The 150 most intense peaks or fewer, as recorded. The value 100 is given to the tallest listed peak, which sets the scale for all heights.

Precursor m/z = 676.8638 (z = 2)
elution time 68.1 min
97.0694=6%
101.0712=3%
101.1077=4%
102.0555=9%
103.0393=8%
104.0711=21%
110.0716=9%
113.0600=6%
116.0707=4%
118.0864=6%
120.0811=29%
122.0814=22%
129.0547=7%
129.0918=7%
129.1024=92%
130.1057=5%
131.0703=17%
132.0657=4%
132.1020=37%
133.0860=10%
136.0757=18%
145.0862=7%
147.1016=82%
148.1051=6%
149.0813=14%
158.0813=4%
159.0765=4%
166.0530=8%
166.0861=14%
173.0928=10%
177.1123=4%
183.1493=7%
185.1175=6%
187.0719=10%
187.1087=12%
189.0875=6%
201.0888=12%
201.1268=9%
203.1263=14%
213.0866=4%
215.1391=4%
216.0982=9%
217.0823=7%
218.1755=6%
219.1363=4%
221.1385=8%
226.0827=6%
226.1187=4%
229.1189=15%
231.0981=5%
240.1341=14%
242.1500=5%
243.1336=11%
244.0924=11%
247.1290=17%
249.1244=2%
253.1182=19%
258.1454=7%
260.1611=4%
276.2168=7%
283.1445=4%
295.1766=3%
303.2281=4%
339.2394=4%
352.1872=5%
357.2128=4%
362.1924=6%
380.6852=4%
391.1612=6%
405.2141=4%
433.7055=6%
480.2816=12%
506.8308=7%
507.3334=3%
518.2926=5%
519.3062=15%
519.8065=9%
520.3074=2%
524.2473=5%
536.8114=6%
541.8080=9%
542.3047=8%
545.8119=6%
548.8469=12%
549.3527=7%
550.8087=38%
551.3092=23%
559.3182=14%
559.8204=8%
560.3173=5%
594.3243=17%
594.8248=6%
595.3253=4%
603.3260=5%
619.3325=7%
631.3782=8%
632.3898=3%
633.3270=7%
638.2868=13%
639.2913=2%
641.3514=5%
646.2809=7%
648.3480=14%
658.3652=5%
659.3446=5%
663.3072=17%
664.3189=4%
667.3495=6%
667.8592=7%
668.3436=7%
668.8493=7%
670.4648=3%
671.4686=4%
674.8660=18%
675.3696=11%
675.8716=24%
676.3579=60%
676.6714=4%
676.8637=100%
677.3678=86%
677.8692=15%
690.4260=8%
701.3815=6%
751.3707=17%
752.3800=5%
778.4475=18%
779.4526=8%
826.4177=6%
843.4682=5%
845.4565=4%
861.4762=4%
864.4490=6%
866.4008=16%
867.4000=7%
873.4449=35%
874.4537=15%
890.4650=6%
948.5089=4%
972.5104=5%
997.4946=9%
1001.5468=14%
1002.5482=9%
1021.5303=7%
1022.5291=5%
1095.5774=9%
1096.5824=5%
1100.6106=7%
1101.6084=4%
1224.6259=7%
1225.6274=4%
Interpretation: KEFSGNPIKVSF
P(correct): 99%
Mods: none; Precursor mass error: -0.4 ppm; Intensity explained: 35%; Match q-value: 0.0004; Source protein: RNA-binding protein FUS (FUS, P35637); Position in protein: 357-368; Measured neutral mass: 1351.713 Da
Fragment ions: y1 (166.0861), y2 (253.1182), y3 (352.1872), y4 (480.2816), y8 (861.4762), y9 (948.5089), y10 (1095.5774), y11 (1224.6259), b2 (258.1454), b3 (405.2141), b6 (663.3072), b7++ (380.6852), b8 (873.4449), b9 (1001.5468), b10 (1100.6106), b10++ (550.8087), b11++ (594.3243), y8-H2O (843.4682), b2-H2O (240.1341), b6-NH3 (646.2809), b10-H2O++ (541.8080), a1 (101.1077), a8 (845.4565), precursor-H2O++ (667.8592), precursor++ (676.8637), int. PIK (339.2394), imm. E (102.0555), imm. F (120.0811), b10-H2O++ isotope (542.3047), b10++ isotope (551.3092), b11++ isotope (594.8248), b11++ 2nd isotope (595.3253), precursor++ isotope (677.3678), precursor++ 2nd isotope (677.8692), b8 isotope (874.4537), b9 isotope (1002.5482), y10 isotope (1096.5824), b10 isotope (1101.6084), y11 isotope (1225.6274)

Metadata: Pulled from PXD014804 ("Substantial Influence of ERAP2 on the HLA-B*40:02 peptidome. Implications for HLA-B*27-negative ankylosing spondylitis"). This sample is of Homo sapiens origin. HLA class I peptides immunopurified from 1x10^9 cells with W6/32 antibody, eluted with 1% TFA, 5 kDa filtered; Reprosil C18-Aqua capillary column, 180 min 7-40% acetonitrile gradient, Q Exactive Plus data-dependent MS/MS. Experimental condition: strain: HMy2.C1R transfected with HLA-B*40:02; material: B lymphoblastoid cells; extract: HLA class I-bound peptides (W6/32 immunoaffinity, acid elution). Take into account that no protease digestion was applied to these peptides. Dissociation method: HCD.